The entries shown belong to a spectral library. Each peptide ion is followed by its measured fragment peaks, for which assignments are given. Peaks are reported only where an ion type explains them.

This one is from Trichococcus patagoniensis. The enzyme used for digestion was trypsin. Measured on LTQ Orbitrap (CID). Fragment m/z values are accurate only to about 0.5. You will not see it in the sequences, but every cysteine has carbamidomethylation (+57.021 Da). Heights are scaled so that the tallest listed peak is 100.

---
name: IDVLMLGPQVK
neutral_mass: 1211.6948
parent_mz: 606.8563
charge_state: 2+
Mz: [245.8,327.9,413.0,471.2,528.2,572.3,685.3,742.1,885.4,984.1]
int: [46,70,42,26,47,58,85,100,59,45]
assignment: ["y2+","b3+","a4+","y4+","y5+","b5+","b6+","b7+","y8+","y9+"]
ID confidence: 99%

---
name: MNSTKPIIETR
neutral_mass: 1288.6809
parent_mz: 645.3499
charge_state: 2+
Mz: [245.9,276.2,315.0,333.2,434.1,518.3,522.7,544.0,580.0,636.3,728.3,729.4,856.5,857.3,885.4,1014.4,1015.3,1044.5]
int: [14,25,6,7,12,9,17,5,22,45,100,32,13,5,9,39,6,13]
assignment: ["b2+","y2+","b3-H2O+","b3+","b4+","y4+","y9++","b5-H2O+","y10++","p-H2O++","y6+","y6+ isotope","y7+","y7+ isotope","b8+","b9+","b9+ isotope","y9+"]
ID confidence: 99%